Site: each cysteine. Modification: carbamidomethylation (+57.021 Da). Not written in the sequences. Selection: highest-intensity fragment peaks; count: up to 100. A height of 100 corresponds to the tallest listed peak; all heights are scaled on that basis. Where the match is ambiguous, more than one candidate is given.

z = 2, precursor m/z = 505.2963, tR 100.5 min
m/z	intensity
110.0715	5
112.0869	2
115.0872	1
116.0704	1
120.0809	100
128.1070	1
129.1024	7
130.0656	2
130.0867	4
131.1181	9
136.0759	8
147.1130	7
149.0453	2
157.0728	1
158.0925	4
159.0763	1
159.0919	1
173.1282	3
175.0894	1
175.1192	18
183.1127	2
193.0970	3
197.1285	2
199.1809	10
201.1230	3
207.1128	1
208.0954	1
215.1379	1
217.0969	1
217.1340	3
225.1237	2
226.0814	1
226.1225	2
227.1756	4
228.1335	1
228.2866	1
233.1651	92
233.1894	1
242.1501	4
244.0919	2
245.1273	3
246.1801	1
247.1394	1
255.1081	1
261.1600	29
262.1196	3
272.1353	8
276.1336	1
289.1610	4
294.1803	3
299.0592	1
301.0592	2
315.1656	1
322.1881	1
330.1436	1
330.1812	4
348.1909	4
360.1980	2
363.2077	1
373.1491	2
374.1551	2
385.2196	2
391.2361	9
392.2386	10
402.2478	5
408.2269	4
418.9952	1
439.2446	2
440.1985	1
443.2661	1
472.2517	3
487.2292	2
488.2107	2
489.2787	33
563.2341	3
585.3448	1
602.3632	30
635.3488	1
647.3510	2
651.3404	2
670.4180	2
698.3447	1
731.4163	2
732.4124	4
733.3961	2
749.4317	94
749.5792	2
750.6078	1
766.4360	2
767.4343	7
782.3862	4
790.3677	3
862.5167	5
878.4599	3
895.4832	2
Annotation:
175.1192	y1
289.1610	y2
402.2478	y3
489.2787	y4
602.3632	y5
749.4317	y6
862.5167	y7
261.1600	b2
408.2269	b3
158.0925	y1-NH3
272.1353	y2-NH3
385.2196	y3-NH3
472.2517	y4-NH3
731.4163	y6-H2O
732.4124	y6-NH3
233.1651	a2
173.1282	int(LS-CO)
183.1127	int(LS-H2O)
201.1230	int(LS)
228.1335	int(IN)
315.1656	int(SIN)
330.1812	int(FLS-H2O)
348.1909	int(FLS)
112.0869	R-NH3 immonium
120.0809	F immonium
Leading candidate: FIFLSINR
ID confidence: 99%
Modifications: none
Chemical formula: C49H76N12O11
Precursor error: +2.4 ppm
Matched intensity: 71%
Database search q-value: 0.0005
Organism: Bombyx mori
Order taken from the database: none

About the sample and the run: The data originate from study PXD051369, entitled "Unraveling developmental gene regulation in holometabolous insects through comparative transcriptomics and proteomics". Sample species: Bombyx mori. Developmental time course of the silkworm Bombyx mori covering egg, larval, pupal and adult stages, profiled by paired proteomics and 3' RNA-seq from the same whole-animal samples. Five pooled replicates per timepoint were measured by label-free single-shot proteomics to characterise stage-specific protein dynamics and compare them with transcripts and with Drosophila melanogaster. Sample details: material: whole animal; time: egg, freshly laid (white); stage: egg. Protein cleavage by trypsin. Instrument: Orbitrap Exploris 480; fragmentation: HCD.